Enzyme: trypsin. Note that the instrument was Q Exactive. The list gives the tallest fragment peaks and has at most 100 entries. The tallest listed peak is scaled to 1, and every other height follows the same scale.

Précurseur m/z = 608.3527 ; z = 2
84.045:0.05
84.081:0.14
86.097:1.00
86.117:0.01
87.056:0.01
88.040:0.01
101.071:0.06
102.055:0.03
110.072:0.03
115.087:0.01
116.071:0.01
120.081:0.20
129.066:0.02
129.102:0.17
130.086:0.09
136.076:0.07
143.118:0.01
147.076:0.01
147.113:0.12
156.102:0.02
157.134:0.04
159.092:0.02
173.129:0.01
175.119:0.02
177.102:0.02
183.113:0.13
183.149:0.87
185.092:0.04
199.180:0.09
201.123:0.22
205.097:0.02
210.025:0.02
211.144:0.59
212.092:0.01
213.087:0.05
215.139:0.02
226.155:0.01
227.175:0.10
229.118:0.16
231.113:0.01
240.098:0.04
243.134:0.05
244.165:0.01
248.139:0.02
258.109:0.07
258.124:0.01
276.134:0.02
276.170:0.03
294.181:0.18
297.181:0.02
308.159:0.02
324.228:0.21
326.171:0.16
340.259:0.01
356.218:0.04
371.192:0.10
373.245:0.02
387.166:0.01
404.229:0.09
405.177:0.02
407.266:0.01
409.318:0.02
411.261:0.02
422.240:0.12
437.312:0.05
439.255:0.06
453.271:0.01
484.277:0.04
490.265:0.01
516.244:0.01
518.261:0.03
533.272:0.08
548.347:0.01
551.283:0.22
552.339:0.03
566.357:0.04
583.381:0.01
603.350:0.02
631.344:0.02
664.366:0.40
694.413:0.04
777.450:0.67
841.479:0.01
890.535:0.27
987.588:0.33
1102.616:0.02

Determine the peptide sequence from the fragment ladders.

Neutral mass 1214.691 Da (precursor m/z 608.3527, 2+).

y ladder from the C-terminus, baseline water + proton = 19.018:
y1 147.113: +128.095 = K
y2 294.181: +147.068 = F
y3 422.240: +128.059 = Q
y4 551.283: +129.043 = E
y5 664.366: +113.083 = L/I
y6 777.450: +113.084 = L/I
y7 890.535: +113.085 = L/I
y8 987.588: +97.053 = P
y9 1102.616: +115.028 = D
Between the last y ion and the whole peptide (MH+): 113.08 = L/I

We read the b series from the N-terminus, starting from a proton (1.007):
b2 229.118: +228.111 = maybe D + L/I, or E + V, or M + P; order not shown
b3 326.171: +97.053 = P
b4 439.255: +113.084 = L/I
b5 552.339: +113.084 = L/I

With a calculated mass of 1214.691 Da, IDPLLLEQFK is the matched peptide. Note that the steps do not separate L from I.

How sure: 0.99
Peak identities:
| m/z | ion |
|---|---|
| 84.045 | immonium E-H2O |
| 84.081 | immonium K-NH3 |
| 86.097 | immonium L/I |
| 88.040 | immonium D |
| 101.071 | immonium Q |
| 102.055 | immonium E |
| 120.081 | immonium F |
| 129.102 | y1-H2O |
| 130.086 | y1-NH3 |
| 147.113 | y1 |
| 183.149 | PL-CO internal |
| 185.092 | DP-CO internal |
| 199.180 | LL-CO internal |
| 201.123 | a2 |
| 211.144 | PL internal |
| 213.087 | DP internal |
| 215.139 | LE-CO internal |
| 227.175 | LL internal |
| 229.118 | b2 |
| 240.098 | EQ-H2O internal |
| 243.134 | LE internal |
| 248.139 | QF-CO internal |
| 258.109 | EQ internal |
| 276.134 | QF internal |
| 276.170 | y2-H2O |
| 294.181 | y2 |
| 308.159 | b3-H2O |
| 324.228 | PLL internal |
| 326.171 | b3 |
| 340.259 | LLL internal |
| 356.218 | LLE internal |
| 371.192 | LEQ internal |
| 387.166 | EQF-H2O internal |
| 404.229 | y3-H2O |
| 405.177 | EQF internal |
| 411.261 | a4 |
| 422.240 | y3 |
| 437.312 | PLLL internal |
| 439.255 | b4 |
| 484.277 | LLEQ internal |
| 518.261 | LEQF internal |
| 533.272 | y4-H2O |
| 551.283 | y4 |
| 552.339 | b5 |
| 566.357 | PLLLE internal |
| 664.366 | y5 |
| 694.413 | PLLLEQ internal |
| 777.450 | y6 |
| 890.535 | y7 |
| 987.588 | y8 |
| 1102.616 | y9 |